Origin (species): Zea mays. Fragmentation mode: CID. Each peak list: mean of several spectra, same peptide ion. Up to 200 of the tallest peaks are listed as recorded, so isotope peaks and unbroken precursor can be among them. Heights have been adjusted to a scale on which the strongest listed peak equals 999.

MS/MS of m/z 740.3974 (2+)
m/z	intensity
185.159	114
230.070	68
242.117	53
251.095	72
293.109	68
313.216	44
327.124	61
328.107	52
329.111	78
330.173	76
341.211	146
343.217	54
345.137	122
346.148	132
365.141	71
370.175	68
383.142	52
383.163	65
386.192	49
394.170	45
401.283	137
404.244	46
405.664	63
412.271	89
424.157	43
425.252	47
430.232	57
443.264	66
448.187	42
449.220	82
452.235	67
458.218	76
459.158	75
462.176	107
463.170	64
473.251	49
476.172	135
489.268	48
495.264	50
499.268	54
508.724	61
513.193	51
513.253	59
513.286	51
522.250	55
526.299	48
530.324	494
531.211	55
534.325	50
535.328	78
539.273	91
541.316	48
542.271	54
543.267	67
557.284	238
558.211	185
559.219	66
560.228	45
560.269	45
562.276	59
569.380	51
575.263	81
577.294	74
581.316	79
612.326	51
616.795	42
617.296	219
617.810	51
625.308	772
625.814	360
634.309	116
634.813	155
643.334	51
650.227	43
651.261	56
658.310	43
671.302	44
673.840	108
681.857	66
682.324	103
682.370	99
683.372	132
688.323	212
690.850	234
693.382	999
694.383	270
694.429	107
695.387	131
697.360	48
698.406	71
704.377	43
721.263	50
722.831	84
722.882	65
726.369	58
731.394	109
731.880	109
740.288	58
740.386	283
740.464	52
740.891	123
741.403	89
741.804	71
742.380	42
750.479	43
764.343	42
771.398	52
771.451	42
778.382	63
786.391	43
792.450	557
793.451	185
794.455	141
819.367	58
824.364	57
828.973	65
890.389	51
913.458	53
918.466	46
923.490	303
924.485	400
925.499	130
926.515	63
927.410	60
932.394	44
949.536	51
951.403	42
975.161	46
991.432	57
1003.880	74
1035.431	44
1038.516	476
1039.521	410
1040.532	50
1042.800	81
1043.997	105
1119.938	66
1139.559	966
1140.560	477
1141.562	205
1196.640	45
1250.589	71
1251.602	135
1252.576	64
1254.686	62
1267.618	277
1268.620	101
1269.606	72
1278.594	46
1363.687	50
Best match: VLQTDMVYELLR 0.99
Modified residues: none; Matched intensity: 58%; Cleavages seen: 9 of 11; Order taken from the database: L10-R12
Explained peaks: 185.159 [a2], 293.109 [int YE], 313.216 [a3], 327.124 [int QTD-H2O], 341.211 [b3], 345.137 [int QTD], 394.170 [int MVY], 401.283 [y3], 458.218 [int LQTD], 476.172 [int QTDM], 530.324 [y4], 539.273 [b5-H2O], 557.284 [b5], 625.308 [y10-H2O++], 625.814 [y10-H2O++ M+1], 634.309 [y10++], 634.813 [y10++ M+1], 671.302 [b6-NH3], 681.857 [y11-H2O++], 682.370 [y11-H2O++ M+1], 688.323 [b6], 690.850 [y11++], 693.382 [y5], 694.383 [y5 M+1], 695.387 [y5 M+2], 731.880 [prec-NH3++], 740.386 [prec++], 740.891 [prec++ M+1], 741.403 [prec++ M+2], 792.450 [y6], 793.451 [y6 M+1], 794.455 [y6 M+2], 923.490 [y7], 1038.516 [y8], 1039.521 [y8 M+1], 1040.532 [y8 M+2], 1139.559 [y9], 1140.560 [y9 M+1], 1141.562 [y9 M+2], 1250.589 [y10-NH3], 1267.618 [y10], 1268.620 [y10 M+1], 1269.606 [y10 M+2], 1363.687 [y11-NH3]